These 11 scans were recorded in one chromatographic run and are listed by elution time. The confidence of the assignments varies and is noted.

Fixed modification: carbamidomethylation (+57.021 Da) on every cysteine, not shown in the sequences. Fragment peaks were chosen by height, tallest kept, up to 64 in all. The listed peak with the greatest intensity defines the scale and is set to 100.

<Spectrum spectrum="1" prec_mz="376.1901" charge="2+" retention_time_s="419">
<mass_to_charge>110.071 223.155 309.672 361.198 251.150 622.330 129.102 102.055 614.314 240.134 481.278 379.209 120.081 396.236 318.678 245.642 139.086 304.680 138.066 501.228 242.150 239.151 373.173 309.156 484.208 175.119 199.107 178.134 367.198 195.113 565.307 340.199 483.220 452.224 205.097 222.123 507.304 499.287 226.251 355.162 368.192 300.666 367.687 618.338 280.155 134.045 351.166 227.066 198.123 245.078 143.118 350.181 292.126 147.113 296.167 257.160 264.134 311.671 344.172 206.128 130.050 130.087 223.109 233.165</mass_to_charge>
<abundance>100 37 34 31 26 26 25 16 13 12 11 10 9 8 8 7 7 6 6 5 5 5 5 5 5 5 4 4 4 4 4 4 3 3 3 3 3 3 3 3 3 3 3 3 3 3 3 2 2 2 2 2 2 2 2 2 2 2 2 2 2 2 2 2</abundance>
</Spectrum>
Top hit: HDPASPK
Probability: 0.40
Peak identities:
  110.071 immonium H
  129.102 y1-18
  130.087 y1-17
  147.113 y1
  481.278 y5-18
  499.287 y5
  614.314 y6

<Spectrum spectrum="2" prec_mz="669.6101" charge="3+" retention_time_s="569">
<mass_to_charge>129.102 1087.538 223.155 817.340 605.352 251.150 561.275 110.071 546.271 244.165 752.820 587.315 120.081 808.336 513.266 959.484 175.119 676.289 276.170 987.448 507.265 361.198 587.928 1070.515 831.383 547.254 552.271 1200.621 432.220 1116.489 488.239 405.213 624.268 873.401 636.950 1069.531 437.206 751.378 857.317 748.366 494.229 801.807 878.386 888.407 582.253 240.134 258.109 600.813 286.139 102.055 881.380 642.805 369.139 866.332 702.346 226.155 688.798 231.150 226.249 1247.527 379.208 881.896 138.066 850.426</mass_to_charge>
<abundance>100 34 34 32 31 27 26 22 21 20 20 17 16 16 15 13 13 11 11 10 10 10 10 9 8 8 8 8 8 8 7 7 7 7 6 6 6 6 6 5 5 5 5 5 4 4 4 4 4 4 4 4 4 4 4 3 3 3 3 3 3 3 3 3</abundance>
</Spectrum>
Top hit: FKEGAEMENS(+79.97)KEDQER
Probability: 0.99
Peak identities:
  102.055 immonium E
  120.081 immonium F
  175.119 y1
  258.109 int. EGA
  276.170 b2
  405.213 b3
  432.220 y3
  437.206 y7-98^2
  494.229 y8-98^2
  624.268 y10-98^2
  636.950 precursor-98^3
  676.289 y5
  752.820 y13-98^2
  801.807 y13^2
  817.340 y14-98^2
  857.317 y14-18^2
  866.332 y14^2
  873.401 y7-98
  881.380 y15-98^2
  987.448 y8-98
  1116.489 y9-98
  1247.527 y10-98

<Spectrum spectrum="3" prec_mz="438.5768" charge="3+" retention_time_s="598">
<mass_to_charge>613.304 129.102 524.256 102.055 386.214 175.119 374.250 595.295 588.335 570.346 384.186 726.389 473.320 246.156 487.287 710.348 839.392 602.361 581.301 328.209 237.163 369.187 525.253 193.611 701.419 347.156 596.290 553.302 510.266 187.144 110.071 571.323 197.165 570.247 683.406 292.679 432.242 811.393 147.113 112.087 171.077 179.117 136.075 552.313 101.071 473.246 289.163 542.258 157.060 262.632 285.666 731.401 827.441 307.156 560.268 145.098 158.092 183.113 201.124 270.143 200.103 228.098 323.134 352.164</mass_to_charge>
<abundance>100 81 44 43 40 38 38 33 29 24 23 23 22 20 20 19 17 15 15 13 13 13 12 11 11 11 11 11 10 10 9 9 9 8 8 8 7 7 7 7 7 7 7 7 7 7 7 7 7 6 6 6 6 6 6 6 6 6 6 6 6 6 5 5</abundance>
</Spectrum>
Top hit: KLSSATLAS(-18.01)SPNR
Probability: 0.80
Other candidates: KLSSATLASS(-18.01)PNR 0.05
Peak identities, assuming the first:
  112.087 immonium R-17
  157.060 int. S(-18.01)S
  158.092 y1-17
  175.119 y1
  183.113 int. LS-18
  193.611 y3^2
  201.124 int. LS
  228.098 int. AS(-18.01)S
  262.632 y5-18^2
  285.666 b6-18^2
  289.163 y2
  307.156 y6^2
  347.156 int. SSAT
  369.187 y3-17
  386.214 y3
  473.246 y4
  487.287 b5
  524.256 y5-18
  588.335 b6
  595.295 y6-18
  613.304 y6
  683.406 b7-18
  701.419 b7
  726.389 y7
  827.441 y8

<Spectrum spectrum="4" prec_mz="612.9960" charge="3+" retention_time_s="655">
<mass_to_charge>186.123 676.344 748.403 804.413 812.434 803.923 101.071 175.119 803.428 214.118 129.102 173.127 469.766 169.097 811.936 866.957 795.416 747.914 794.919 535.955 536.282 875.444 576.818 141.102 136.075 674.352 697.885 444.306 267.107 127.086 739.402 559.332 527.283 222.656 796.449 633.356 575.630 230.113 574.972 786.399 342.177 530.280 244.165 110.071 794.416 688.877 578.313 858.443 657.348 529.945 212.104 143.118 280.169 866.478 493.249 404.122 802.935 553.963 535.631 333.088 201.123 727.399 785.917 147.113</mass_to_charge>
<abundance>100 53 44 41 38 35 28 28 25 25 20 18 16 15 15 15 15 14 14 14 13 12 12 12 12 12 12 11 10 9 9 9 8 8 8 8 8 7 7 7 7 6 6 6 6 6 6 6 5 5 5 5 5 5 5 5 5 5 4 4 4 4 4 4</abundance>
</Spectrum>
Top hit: NVQTEIVN(+0.98)KHNDLRR
Probability: 0.65
Other candidates: NVQTEIVNKHN(+0.98)DLRR 0.35
Peak identities, assuming the first:
  101.071 immonium Q
  110.071 immonium H
  175.119 y1
  186.123 a2
  212.104 int. QT-18
  214.118 b2
  222.656 y3^2
  230.113 int. QT
  280.169 y4^2
  342.177 b3
  444.306 y3
  469.766 y7^2
  527.283 y8^2
  559.332 y4
  576.818 y9^2
  633.356 y10^2
  688.877 y11-18^2
  697.885 y11^2
  739.402 y12-18^2
  748.403 y12^2
  803.428 y13-18^2
  803.923 y13-17^2
  812.434 y13^2

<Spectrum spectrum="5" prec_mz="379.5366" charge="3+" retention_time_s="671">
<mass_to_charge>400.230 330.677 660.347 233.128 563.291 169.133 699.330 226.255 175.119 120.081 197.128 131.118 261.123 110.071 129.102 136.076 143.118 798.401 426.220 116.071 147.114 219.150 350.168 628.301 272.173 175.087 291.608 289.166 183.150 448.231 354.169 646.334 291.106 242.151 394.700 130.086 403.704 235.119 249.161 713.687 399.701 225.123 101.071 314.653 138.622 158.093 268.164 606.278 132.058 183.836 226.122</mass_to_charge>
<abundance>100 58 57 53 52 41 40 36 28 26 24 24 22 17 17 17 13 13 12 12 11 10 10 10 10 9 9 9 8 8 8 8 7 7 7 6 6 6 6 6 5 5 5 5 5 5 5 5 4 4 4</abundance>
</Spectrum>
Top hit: IQPVAW(+15.99)HNR
Probability: 0.75
Peak identities:
  101.071 immonium Q
  110.071 immonium H
  158.093 y1-17
  175.119 y1
  225.123 b2-17
  242.151 b2
  268.164 int. PVA
  289.166 y2
  314.653 y4^2
  350.168 y5^2
  399.701 y6^2
  426.220 y3
  448.231 y7^2
  628.301 y4
  699.330 y5
  798.401 y6

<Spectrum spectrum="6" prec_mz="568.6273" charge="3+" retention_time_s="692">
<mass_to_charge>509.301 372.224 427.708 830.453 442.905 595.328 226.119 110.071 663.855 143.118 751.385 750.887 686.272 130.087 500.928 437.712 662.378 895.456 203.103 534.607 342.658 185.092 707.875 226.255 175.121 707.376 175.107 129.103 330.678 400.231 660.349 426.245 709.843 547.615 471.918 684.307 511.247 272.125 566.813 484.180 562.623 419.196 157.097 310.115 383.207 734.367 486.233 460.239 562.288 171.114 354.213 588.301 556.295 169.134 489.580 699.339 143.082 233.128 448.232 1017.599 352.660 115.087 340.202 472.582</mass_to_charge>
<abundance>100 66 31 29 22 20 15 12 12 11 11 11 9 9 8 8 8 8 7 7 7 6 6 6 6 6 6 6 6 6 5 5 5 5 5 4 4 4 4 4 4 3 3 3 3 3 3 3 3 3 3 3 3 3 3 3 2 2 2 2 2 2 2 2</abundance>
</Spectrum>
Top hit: TTSSHGDPQLPRPPGR as its M+1 isotope
Probability: 0.99
Peak identities:
  110.071 immonium H
  175.107 a2
  175.121 y1
  185.092 b2-18
  203.103 b2
  272.125 b3-18
  310.115 int. HGD
  340.202 y6^2
  426.245 y4
  471.918 y13^3
  500.928 y14^3
  509.301 y9^2
  534.607 y15^3
  562.288 precursor-18^3
  562.623 precursor-17^3
  566.813 y10^2
  595.328 y11^2
  662.378 y6-17
  663.855 y12^2
  686.272 b7
  707.376 y13^2
  707.875 y13^2 iso1
  750.887 y14^2
  751.385 y14^2 iso1
  1017.599 y9

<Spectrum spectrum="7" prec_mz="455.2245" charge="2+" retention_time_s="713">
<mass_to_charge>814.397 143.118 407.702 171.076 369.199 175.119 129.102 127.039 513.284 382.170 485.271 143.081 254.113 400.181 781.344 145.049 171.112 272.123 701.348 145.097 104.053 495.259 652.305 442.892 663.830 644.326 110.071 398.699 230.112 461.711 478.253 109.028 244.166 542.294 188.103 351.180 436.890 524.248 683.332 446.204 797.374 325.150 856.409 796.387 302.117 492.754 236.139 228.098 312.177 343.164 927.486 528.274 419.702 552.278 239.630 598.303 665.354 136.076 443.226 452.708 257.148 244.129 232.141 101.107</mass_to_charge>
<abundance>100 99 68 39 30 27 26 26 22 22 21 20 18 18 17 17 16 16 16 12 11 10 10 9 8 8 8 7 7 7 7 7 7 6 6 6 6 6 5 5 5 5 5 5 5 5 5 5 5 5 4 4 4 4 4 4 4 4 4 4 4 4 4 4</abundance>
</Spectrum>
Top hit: KEQYEGR
Probability: 0.80
Peak identities:
  101.107 a1
  136.076 immonium Y
  175.119 y1
  232.141 y2
  254.113 y4-17^2
  382.170 y6-18^2
  524.248 y4
  652.305 y5
  781.344 y6

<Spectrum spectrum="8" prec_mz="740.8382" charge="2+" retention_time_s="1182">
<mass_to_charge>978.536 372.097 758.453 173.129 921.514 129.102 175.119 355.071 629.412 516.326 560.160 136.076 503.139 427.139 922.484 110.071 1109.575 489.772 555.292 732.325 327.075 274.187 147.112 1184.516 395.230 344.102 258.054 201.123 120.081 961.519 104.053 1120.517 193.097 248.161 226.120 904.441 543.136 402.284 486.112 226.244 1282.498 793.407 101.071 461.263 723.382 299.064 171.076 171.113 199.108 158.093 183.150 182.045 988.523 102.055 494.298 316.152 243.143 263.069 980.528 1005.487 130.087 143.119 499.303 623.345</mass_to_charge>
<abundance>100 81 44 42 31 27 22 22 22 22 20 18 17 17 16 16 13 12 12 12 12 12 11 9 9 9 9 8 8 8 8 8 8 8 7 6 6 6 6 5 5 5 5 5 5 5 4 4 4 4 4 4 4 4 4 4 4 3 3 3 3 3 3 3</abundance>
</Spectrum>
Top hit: CN(-17.03)NMGYEINKVR
Probability: 0.55
Other candidates: CNN(-17.03)MGYEINKVR 0.20
Peak identities, assuming the first:
  102.055 immonium E
  104.053 immonium M
  136.076 immonium Y
  158.093 y1-17
  175.119 y1
  243.143 int. NK
  258.054 b2
  274.187 y2
  344.102 a3
  355.071 b3-17
  372.097 b3
  402.284 y3
  461.263 y7^2
  486.112 b4-17
  489.772 y8^2
  499.303 y4-17
  503.139 b4
  516.326 y4
  543.136 b5-17
  555.292 y9^2
  560.160 b5
  629.412 y5
  732.325 precursor-17^2
  758.453 y6
  921.514 y7
  961.519 y8-17
  978.536 y8
  1109.575 y9

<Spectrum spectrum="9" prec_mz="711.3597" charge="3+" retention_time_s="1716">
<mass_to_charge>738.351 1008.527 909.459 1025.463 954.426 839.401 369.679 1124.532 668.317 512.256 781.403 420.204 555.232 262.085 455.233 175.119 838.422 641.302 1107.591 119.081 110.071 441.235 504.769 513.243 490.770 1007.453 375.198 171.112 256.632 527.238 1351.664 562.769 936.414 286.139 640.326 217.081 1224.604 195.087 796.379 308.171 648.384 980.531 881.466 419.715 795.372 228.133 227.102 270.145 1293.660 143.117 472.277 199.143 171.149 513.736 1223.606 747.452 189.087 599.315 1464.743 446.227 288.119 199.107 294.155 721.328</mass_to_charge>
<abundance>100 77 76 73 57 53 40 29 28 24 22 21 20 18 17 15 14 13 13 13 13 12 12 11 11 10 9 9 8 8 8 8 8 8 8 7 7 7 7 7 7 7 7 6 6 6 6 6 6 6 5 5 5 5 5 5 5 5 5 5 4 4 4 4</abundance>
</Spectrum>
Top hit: TCVGHIIGAVVADTPEHAER
Probability: 0.99
Peak identities:
  110.071 immonium H
  143.117 int. IG-28
  171.112 int. IG
  171.149 int. VV-28
  175.119 y1
  189.087 int. DT-28
  195.087 int. GH
  199.107 int. TP
  199.143 int. VV
  217.081 int. DT
  227.102 int. PE
  228.133 int. GAV
  256.632 y4^2
  262.085 b2
  286.139 int. VAD
  288.119 int. ADT
  294.155 int. VGH
  308.171 int. GHI
  369.679 y6^2
  375.198 y3
  419.715 b8^2
  420.204 y7^2
  446.227 b9-18^2
  455.233 b9^2
  504.769 b10^2
  512.256 y4
  527.238 a5
  555.232 b5
  562.769 y10^2
  640.326 a6
  641.302 y5
  668.317 b6
  721.328 y6-17
  738.351 y6
  781.403 b7
  838.422 b8
  839.401 y7
  881.466 a9
  909.459 b9
  936.414 y8-18
  954.426 y8
  980.531 a10
  1007.453 y9-18
  1008.527 b10
  1025.463 y9
  1107.591 b11
  1124.532 y10
  1223.606 y11
  1224.604 y11 iso1
  1293.660 b13
  1351.664 y13
  1464.743 y14

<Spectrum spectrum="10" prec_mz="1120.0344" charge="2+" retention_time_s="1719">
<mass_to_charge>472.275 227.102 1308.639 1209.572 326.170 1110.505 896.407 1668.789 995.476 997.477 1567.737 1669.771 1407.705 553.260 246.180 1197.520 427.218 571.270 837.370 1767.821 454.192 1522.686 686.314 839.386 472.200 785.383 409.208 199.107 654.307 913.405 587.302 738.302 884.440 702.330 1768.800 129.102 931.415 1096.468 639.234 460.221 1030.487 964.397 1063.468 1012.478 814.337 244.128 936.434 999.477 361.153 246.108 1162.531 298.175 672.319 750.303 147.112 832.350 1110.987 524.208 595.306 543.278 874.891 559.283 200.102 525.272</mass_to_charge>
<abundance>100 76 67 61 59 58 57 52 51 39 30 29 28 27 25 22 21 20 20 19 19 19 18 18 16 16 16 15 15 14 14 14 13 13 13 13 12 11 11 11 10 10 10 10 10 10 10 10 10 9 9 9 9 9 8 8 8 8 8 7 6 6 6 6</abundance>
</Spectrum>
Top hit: SGTPEVTCVVVDVGHDDPEVK
Probability: 0.99
Peak identities:
  129.102 y1-18
  147.112 y1
  199.107 int. TP
  227.102 int. PE
  246.108 b3
  246.180 y2
  326.170 int. PEV
  361.153 int. VTC
  427.218 int. TPEV
  454.192 b5-18
  460.221 int. VTCV
  472.200 b5
  472.275 y4
  543.278 a6
  553.260 b6-18
  571.270 b6
  587.302 y5
  654.307 b7-18
  672.319 b7
  686.314 int. PEVTCV
  702.330 y6
  814.337 b8-18
  832.350 b8
  839.386 y7
  896.407 y8
  913.405 b9-18
  931.415 b9
  995.476 y9
  997.477 y18^2
  1012.478 b10-18
  1030.487 b10
  1110.505 y10
  1209.572 y11
  1308.639 y12
  1407.705 y13
  1567.737 y14
  1668.789 y15

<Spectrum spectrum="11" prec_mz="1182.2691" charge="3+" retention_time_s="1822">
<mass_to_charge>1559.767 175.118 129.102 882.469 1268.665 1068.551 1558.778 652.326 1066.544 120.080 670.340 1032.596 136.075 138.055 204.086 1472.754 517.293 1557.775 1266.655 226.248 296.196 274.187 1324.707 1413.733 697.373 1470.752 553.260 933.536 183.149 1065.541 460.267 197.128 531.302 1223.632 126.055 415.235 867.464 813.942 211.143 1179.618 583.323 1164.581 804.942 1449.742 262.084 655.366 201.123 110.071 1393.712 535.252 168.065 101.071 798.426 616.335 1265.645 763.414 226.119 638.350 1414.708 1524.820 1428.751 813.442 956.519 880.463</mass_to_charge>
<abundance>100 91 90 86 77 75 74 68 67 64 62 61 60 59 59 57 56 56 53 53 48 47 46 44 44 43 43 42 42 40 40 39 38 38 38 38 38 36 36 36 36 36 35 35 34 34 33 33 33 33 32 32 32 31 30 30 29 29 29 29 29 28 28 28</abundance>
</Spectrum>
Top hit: unassigned

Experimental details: Proteolysis: trypsin. Acquisition was done on Orbitrap Exploris 480.